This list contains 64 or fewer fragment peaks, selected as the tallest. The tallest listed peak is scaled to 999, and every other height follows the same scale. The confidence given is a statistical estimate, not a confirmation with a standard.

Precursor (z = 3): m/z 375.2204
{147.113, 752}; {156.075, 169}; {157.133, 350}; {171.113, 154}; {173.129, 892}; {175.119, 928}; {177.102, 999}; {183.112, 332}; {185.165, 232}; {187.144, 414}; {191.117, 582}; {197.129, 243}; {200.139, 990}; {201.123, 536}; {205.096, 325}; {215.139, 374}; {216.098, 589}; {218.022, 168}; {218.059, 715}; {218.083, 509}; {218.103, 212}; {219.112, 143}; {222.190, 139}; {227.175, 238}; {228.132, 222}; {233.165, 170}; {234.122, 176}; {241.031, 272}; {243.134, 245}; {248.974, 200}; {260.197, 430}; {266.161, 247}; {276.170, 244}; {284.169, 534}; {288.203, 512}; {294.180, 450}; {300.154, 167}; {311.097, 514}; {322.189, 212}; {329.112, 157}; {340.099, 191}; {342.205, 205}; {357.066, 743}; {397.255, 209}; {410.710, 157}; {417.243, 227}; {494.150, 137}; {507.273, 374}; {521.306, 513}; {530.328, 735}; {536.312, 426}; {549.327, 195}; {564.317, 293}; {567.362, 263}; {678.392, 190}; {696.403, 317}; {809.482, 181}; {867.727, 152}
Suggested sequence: VTNIEGLLHK
Certainty: 99%
Modifications: none | Theoretical neutral mass: 1122.6397 Da | Share of listed intensity explained: 21% | Backbone bonds with an ion: 7 of 9 | Order not fixed by the main ion series: V1-T2, G6-L7
Fragment matches: {"147.113": "y1", "284.169": "y2", "397.255": "y3", "567.362": "y5", "696.403": "y6", "809.482": "y7", "201.123": "b2", "266.161": "y2-18", "678.392": "y6-18", "183.112": "b2-18", "173.129": "a2"}

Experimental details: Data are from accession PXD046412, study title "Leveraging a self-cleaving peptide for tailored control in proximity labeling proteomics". The sample under study is from Homo sapiens. Sample details: material: cells; extract: streptavidin pull-down of biotinylated proteins. Proteolysis: trypsin. Mass spectrometer: Q Exactive HF. Where isotope peaks gave a fragment's charge, it was converted to its singly charged m/z.